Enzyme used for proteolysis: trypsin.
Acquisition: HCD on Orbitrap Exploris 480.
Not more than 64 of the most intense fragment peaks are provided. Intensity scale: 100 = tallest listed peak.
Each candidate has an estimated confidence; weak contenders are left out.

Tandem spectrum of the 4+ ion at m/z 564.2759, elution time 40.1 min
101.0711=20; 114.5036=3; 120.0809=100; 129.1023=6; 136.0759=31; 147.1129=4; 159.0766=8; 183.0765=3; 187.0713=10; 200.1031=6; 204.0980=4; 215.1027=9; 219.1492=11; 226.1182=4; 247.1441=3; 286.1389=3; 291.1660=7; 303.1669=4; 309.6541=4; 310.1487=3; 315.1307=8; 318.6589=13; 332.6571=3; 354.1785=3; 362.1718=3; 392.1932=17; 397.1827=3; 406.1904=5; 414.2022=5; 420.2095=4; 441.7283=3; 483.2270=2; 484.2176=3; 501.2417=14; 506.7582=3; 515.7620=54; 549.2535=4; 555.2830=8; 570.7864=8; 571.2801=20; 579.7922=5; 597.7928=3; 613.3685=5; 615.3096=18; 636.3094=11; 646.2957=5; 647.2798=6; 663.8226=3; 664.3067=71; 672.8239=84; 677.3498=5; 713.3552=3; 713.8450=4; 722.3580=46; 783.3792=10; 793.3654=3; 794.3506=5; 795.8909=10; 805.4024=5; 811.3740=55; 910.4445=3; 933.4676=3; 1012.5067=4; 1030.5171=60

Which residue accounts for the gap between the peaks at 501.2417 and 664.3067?
The interval measures 163.0650 and matches tyrosine (Y), residue mass 163.0633.

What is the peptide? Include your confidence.
QRESYFVDAQPQQKEEGSK - 99%

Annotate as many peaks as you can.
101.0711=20 a1; 114.5036=3 n/a; 120.0809=100 immonium F; 129.1023=6 y1-H2O; 136.0759=31 immonium Y; 147.1129=4 y1; 159.0766=8 int. DA-CO; 183.0765=3 n/a; 187.0713=10 int. DA; 200.1031=6 int. AQ; 204.0980=4 n/a; 215.1027=9 int. VD; 219.1492=11 int. FV-CO; 226.1182=4 int. QP; 247.1441=3 int. FV; 286.1389=3 int. VDA; 291.1660=7 y3; 303.1669=4 n/a; 309.6541=4 n/a; 310.1487=3 n/a; 315.1307=8 int. DAQ; 318.6589=13 n/a; 332.6571=3 b5^2; 354.1785=3 int. QPQ; 362.1718=3 int. FVD; 392.1932=17 n/a; 397.1827=3 b3-NH3; 406.1904=5 b6^2; 414.2022=5 n/a; 420.2095=4 y4; 441.7283=3 n/a; 483.2270=2 b4-H2O; 484.2176=3 b4-NH3; 501.2417=14 b4; 506.7582=3 y9-H2O^2; 515.7620=54 y9^2; 549.2535=4 y5; 555.2830=8 n/a; 570.7864=8 y10-H2O^2; 571.2801=20 y10-NH3^2; 579.7922=5 y10^2; 597.7928=3 n/a; 613.3685=5 n/a; 615.3096=18 y11^2; 636.3094=11 a5; 646.2957=5 b5-H2O; 647.2798=6 b5-NH3; 663.8226=3 y12-H2O^2; 664.3067=71 b5; 672.8239=84 y12^2; 677.3498=5 y6; 713.3552=3 y13-H2O^2; 713.8450=4 y13-NH3^2; 722.3580=46 y13^2; 783.3792=10 a6; 793.3654=3 b6-H2O; 794.3506=5 b6-NH3; 795.8909=10 y14^2; 805.4024=5 y7; 811.3740=55 b6; 910.4445=3 b7; 933.4676=3 y8; 1012.5067=4 y9-H2O; 1030.5171=60 y9

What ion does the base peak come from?
Assignment for m/z 120.0809: immonium F, i.e. the immonium ion of phenylalanine.